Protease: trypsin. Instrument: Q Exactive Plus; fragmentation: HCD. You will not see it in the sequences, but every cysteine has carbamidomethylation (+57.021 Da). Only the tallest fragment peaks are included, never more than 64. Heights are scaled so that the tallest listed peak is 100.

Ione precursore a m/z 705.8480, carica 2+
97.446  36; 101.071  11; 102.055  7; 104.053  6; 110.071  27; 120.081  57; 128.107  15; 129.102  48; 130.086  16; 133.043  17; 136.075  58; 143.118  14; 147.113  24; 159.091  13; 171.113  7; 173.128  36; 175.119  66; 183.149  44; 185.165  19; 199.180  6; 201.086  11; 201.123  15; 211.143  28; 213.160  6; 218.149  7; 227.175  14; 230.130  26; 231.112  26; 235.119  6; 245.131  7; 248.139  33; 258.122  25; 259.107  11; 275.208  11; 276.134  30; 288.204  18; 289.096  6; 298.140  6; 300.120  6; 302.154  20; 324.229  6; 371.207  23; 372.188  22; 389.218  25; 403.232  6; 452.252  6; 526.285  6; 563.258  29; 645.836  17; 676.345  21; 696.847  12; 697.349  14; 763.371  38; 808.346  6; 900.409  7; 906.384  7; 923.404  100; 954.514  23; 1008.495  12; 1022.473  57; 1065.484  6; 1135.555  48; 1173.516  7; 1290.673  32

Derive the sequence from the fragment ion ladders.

A precursor at m/z 705.8480 with charge 2+ means a neutral mass of 1409.681 Da.

The y series goes from the C-terminus, and its starting value is water plus a proton (19.018):
y1 175.119: +156.101 = R
y3 403.232: +228.113 = a gap that fits D + L/I, or E + V, or M + P (order open)
y4 563.258: +160.026 = C(+57.02)
y5 676.345: +113.087 = L/I
y6 763.371: +87.026 = S
y7 923.404: +160.033 = C(+57.02)
y8 1022.473: +99.069 = V
y9 1135.555: +113.082 = L/I
Gap between the last y ion and the whole peptide (MH+): 275.13 = a gap that fits F + Q, or K + M(+15.99) (order open)

We read the b series from the N-terminus, starting from a proton (1.007):
b2 276.134: +275.127 = a gap that fits F + Q, or K + M(+15.99) (order open)
b3 389.218: +113.084 = L/I

Putting the steps together: (275.127 Da)LVCSLC(228.113 Da)R. This is not a full sequence. Read L as L or I.

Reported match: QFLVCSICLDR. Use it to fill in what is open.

Gap 275.127 -> QF (275.127)
Gap 228.113 -> LD (228.111)
The peptide's calculated mass is 1409.680 Da.

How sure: 0.99
Ions assigned:
- y7, 923.404
- y1, 175.119
- imm F, 120.081
- y8, 1022.473
- y9, 1135.555
- y6, 763.371
- int. SI-CO, 173.128
- a2, 248.139
- b2, 276.134
- y4, 563.258
- b3, 389.218
- b2-H2O, 258.122
- b3-H2O, 371.207
- b3-NH3, 372.188
- y5, 676.345
- int. LV-CO, 185.165
- imm C(cam), 133.043
- int. SI, 201.123
- parent-H2O(2+) M+1, 697.349
- parent-H2O(2+), 696.847
- b2-NH3, 259.107
- a1, 101.071
- y7-NH3, 906.384
- int. LV, 213.160
- y3, 403.232